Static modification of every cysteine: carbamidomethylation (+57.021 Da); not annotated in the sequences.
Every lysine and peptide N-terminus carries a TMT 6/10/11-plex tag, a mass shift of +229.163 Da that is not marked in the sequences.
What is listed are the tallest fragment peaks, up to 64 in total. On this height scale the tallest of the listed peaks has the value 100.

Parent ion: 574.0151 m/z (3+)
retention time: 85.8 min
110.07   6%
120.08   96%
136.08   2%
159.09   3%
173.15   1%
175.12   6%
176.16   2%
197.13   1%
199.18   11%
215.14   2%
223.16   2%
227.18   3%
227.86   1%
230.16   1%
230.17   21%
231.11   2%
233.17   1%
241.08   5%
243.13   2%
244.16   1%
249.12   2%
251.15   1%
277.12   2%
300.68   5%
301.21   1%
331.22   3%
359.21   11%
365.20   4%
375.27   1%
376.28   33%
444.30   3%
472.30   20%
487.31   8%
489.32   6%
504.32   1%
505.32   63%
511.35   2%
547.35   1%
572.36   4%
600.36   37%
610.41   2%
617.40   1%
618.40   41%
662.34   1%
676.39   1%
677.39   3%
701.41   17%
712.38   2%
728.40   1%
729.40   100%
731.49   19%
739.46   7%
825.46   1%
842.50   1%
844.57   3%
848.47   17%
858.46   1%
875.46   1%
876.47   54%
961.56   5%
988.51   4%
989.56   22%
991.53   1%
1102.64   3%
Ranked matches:
1. ELQEFLLIEK 0.99
Modifications: only the fixed ones; Monoisotopic mass: 1719.0224 Da; Protein: Mitochondrial import inner membrane translocase subunit Tim8 (Tim8, Q9Y1A3); Taxon: Drosophila melanogaster; Observed mass: 1719.023 Da
Fragment annotation: 120.08 imm. F; 199.18 int LL-CO; 215.14 int IE-CO; 227.18 int LL; 230.17 tag ion; 243.13 int IE; 244.16 y2-H2O^2+; 249.12 int EF-CO; 277.12 int EF; 331.22 a1; 359.21 b1; 376.28 y1; 444.30 a2; 472.30 b2; 487.31 y2-H2O; 505.32 y2; 572.36 a3; 600.36 b3; 618.40 y3; 701.41 a4; 712.38 b4-NH3; 729.40 b4; 731.49 y4; 844.57 y5; 848.47 a5; 858.46 b5-H2O; 876.47 b5; 961.56 a6; 989.56 b6; 1102.64 b7

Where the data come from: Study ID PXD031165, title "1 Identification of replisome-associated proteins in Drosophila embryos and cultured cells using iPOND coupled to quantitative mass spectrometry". The analysed material came from Drosophila melanogaster. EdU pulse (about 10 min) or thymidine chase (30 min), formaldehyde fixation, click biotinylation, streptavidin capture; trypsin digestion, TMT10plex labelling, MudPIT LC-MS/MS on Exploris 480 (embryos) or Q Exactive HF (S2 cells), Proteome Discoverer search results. Proteins were digested with trypsin. Peptide fragmentation: HCD.